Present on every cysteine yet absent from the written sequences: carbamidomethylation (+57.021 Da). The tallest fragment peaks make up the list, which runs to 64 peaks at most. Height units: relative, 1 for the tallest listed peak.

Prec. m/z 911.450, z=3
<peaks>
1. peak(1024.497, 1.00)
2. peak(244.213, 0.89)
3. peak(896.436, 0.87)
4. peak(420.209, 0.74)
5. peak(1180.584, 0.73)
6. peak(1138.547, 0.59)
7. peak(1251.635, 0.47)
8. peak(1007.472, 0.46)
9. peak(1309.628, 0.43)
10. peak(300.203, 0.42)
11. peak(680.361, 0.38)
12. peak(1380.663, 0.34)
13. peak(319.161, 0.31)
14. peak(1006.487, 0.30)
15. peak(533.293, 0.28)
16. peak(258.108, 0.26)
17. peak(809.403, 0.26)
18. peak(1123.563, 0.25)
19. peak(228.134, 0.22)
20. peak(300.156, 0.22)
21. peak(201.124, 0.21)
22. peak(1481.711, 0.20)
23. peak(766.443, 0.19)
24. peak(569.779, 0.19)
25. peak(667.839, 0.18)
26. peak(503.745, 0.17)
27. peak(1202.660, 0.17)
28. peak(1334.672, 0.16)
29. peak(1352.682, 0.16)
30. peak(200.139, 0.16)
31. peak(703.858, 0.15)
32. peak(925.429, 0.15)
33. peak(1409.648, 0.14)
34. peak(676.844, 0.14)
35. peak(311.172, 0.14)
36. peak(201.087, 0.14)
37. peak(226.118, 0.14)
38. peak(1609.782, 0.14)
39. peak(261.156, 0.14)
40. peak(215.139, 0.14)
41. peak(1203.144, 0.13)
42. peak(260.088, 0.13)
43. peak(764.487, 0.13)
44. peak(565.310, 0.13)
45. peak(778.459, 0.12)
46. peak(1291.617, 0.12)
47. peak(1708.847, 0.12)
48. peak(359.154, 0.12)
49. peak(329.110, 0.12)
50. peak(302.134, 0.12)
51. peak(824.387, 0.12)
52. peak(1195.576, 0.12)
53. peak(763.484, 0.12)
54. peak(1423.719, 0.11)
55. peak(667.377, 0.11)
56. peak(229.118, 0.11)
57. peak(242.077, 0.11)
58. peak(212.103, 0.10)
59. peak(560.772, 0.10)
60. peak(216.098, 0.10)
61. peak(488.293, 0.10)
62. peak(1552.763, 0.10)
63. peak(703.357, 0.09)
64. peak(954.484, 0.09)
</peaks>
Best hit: DGSSGGIIHTVNITAEGVQSEFITGDK
Confidence in the match: firm
Modifications: none; Molecular formula: C116H186N32O44; Theoretical neutral mass: 2731.3301 Da; Share of listed intensity explained: 75%; Bond coverage: 17 of 26; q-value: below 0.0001; Source protein: proteasome endopeptidase complex (EHI_024470, C4M0I9); Position in protein: 181-207; Taxon: Entamoeba histolytica; Measured neutral mass: 2731.328 Da; Residues the ladder does not order: D1-S3, S4-H9, G25-K27
Annotation:
319.161 y3
420.209 y4
533.293 y5
680.361 y6
809.403 y7
896.436 y8
1123.563 y10
1180.584 y11
1309.628 y12
1380.663 y13
1481.711 y14
260.088 b3
824.387 b9
925.429 b10
1024.497 b11
1138.547 b12
569.779 b12^2
1251.635 b13
1352.682 b14
676.844 b14^2
1423.719 b15
1552.763 b16
1609.782 b17
1708.847 b18
302.134 y3-NH3
1007.472 y9-NH3
1291.617 y12-H2O
242.077 b3-H2O
329.110 b4-H2O
1006.487 b11-H2O
560.772 b12-H2O^2
1334.672 b14-H2O
667.839 b14-H2O^2
703.357 b15-H2O^2
200.139 int. NI-CO
201.087 int. AE
201.124 int. TV
215.139 int. IT
216.098 int. QS
228.134 int. NI
258.108 int. AEG
359.154 int. TAEG
703.858 b15-H2O^2+i

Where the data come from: In terms of species, the sample is from Entamoeba histolytica HM-1:IMSS. Experimental condition: strain: HM-1:IMSS; material: trophozoites; genotype: empty vector (pEhEx-HA mock); treatment: DSP crosslinking; medium: BIS medium; extract: anti-HA co-immunoprecipitation eluate. The digestion used trypsin. Acquisition was done on Orbitrap Fusion Lumos.